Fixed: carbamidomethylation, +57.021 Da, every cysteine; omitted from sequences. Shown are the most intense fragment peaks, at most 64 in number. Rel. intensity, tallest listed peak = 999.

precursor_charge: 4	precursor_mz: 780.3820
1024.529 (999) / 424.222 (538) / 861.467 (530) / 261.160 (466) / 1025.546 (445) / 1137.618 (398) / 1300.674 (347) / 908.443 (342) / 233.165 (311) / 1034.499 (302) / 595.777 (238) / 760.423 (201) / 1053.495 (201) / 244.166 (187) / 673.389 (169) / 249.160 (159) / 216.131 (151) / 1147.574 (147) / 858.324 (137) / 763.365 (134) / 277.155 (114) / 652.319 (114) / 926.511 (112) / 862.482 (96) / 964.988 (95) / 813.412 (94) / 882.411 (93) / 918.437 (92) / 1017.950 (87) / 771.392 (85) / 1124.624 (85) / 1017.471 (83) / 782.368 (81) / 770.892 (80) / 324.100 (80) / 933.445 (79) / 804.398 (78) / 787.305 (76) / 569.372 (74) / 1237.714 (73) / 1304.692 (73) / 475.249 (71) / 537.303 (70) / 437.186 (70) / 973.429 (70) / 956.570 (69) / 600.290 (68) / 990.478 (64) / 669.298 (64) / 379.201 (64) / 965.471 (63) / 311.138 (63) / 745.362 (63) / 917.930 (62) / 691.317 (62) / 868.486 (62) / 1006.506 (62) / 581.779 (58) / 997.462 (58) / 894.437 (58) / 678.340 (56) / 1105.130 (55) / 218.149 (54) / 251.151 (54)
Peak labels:
* 218.149 = y2
* 475.249 = y4
* 691.317 = y6
* 804.398 = y7
* 933.445 = y8
* 1034.499 = y9
* 1147.574 = y10
* 678.340 = y12++
* 908.443 = y16++
* 964.988 = y17++
* 997.462 = y26+++
* 1053.495 = b9
* 595.777 = b10++
* 652.319 = b11++
* 882.411 = b15++
* 917.930 = b16++
* 1017.471 = y9-NH3
* 669.298 = internal PTFDAH
* 918.437 = b16++ M+1
Peptide candidates:
- KM(+15.99)DEYVASLHLPTFDAHLTELTDEQAK: 99%
Modifications: oxidation on M2 | Precursor mass error: +0.8 ppm | Intensity explained: 24% | Order taken from the database: M2-L9, P12-D15, T22-D23, E24-Q25, A26-K27

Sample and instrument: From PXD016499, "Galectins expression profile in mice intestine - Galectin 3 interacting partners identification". Sampled organism(s): Mus musculus. Experimental condition: strain: C57BL/6; material: jejunum enterocytes. Cleaved with trypsin. MS2 fragmentation method: HCD.